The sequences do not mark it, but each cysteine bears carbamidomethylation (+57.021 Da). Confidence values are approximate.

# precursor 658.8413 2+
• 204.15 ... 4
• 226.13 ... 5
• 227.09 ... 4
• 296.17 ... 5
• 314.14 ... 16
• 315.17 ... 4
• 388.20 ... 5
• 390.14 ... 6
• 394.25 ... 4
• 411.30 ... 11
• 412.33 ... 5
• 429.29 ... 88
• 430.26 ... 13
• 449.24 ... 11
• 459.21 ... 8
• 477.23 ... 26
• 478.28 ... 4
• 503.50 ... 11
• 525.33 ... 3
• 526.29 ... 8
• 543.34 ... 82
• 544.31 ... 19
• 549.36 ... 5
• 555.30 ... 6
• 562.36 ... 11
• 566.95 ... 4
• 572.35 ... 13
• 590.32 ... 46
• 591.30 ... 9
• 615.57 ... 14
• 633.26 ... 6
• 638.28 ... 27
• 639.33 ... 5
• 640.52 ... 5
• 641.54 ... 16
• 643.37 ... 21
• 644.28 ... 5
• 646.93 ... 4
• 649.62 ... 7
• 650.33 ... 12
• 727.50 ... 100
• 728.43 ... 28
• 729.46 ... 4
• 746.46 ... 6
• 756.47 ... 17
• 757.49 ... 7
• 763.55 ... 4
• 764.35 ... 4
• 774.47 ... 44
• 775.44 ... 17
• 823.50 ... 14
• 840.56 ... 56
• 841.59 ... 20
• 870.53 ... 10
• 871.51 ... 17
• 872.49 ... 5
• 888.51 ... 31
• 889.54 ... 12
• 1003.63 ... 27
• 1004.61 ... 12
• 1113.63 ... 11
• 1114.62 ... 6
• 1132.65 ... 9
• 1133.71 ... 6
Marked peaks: y2+ = 204.15, y4+ = 429.29, y5+ = 543.34, y7+ = 727.50, y8+ = 840.56, y9+ = 1003.63, y10+ = 1132.65, y10++ = 566.95, y11++ = 615.57, b3+ = 314.14, b4+ = 477.23, b5+ = 590.32, b7+ = 774.47, b8+ = 888.51, b10+ = 1113.63, y4-H2O+ = 411.30, y5-H2O+ = 525.33, y5-NH3+ = 526.29, y8-NH3+ = 823.50, b3-H2O+ = 296.17, b4-H2O+ = 459.21, b5-H2O+ = 572.35, b6-H2O+ = 643.37, b7-H2O+ = 756.47, b8-H2O+ = 870.53, b8-NH3+ = 871.51, a4+ = 449.24, a5+ = 562.36, a7+ = 746.46, y4+ 13C = 430.26, b4+ 13C = 478.28, y5+ 13C = 544.31, b5+ 13C = 591.30, b6-H2O+ 13C = 644.28, y7+ 13C = 728.43, b7-H2O+ 13C = 757.49, b7+ 13C = 775.44, y8+ 13C = 841.59, b8-NH3+ 13C = 872.49, b8+ 13C = 889.54, y9+ 13C = 1004.61, y10+ 13C = 1133.71
ID: SPEYLALNPQGK 99%
Theoretical neutral mass: 1315.6772 Da | Precursor error: -7.0 ppm | Explained intensity: 85% | Cleavages seen: 8 of 11 | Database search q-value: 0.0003 | Source protein: Uncharacterized protein (CHLRE_12g508850v5, A8IKD4) | Species: Chlamydomonas reinhardtii | Observed mass: 1315.668 Da | Order taken from the database: A6-L7, P9-Q10, G11-K12

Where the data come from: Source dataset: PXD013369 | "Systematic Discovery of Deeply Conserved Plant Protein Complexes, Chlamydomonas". Species sampled: Chlamydomonas reinhardtii. Native lysis (liquid N2 grinding, freeze-thaw, NP40 buffer, sonication) or CelLytic PN nuclear extraction; SEC (BioSep-SEC-s4000) or mixed-bed ion exchange (PolyWAX-PolyWAX-PolyCAT); trypsin digestion (SP3 or in solution); C18 desalting; 75 min topspeed CID LC-MS/MS on Orbitrap Fusion or Fusion Lumos. Sample details: run type: fraction series; strain: UTEX 2337 (cell wall-less); material: whole cells; extract: nuclear extract (CelLytic PN kit); method: size exclusion fractionation (BioSep-SEC-s4000), Orbitrap Fusion; fraction: 34. Protease used: trypsin. Fragment tolerance: 0.5 m/z.